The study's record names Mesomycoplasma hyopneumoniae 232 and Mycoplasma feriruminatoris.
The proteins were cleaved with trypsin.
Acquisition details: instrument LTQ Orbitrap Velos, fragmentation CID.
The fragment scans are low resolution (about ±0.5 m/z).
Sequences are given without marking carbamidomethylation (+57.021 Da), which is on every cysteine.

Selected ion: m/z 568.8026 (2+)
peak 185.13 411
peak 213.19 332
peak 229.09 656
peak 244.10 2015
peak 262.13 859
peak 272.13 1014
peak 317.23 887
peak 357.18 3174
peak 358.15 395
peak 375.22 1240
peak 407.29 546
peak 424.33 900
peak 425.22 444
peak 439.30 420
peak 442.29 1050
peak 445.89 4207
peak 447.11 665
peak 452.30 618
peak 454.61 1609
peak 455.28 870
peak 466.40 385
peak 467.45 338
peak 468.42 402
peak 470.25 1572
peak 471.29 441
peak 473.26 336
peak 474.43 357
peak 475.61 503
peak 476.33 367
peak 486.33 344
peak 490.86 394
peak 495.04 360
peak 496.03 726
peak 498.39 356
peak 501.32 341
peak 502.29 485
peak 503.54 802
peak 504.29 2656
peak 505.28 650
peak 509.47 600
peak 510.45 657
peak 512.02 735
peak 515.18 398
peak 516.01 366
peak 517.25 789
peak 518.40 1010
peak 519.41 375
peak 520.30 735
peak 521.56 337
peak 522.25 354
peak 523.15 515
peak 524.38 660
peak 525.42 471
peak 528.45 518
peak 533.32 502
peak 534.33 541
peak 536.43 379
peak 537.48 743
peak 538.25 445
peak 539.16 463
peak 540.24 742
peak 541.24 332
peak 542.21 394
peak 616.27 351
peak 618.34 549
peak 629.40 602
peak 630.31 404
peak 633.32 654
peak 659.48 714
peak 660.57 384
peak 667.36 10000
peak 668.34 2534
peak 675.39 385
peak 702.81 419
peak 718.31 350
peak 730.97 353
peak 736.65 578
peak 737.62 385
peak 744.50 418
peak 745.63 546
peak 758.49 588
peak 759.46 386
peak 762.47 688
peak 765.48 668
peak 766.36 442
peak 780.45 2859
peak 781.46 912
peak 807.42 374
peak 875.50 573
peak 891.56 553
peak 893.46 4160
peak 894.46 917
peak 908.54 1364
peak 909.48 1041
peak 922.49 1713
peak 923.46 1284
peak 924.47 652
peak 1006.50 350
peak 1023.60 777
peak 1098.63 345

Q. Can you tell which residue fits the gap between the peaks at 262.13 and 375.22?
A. Here the gap is 113.09, a match for leucine or isoleucine (L/I) with its residue mass of 113.08.

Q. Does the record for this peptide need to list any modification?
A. No.

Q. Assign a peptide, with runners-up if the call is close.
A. IDQIYEISR
Probability correct: 0.99

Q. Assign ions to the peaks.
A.
* 229.09 = b2+
* 244.10 = y2-H2O+
* 262.13 = y2+
* 357.18 = b3+
* 375.22 = y3+
* 442.29 = a4+
* 445.89 = y7-H2O++
* 452.30 = b4-H2O+
* 454.61 = y7++
* 470.25 = b4+
* 471.29 = b4+ iso1
* 486.33 = y4-H2O+
* 504.29 = y4+
* 505.28 = y4+ iso1
* 616.27 = b5-NH3+
* 633.32 = b5+
* 667.36 = y5+
* 668.34 = y5+ iso1
* 780.45 = y6+
* 781.46 = y6+ iso1
* 875.50 = b7+
* 908.54 = y7+
* 1006.50 = y8-NH3+
* 1023.60 = y8+

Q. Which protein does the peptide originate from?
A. RAP domain-containing protein (mhp067, Q601Y4, Mesomycoplasma hyopneumoniae), residues 799 to 807.

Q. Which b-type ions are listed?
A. b2, b3, b4, b5 and b7.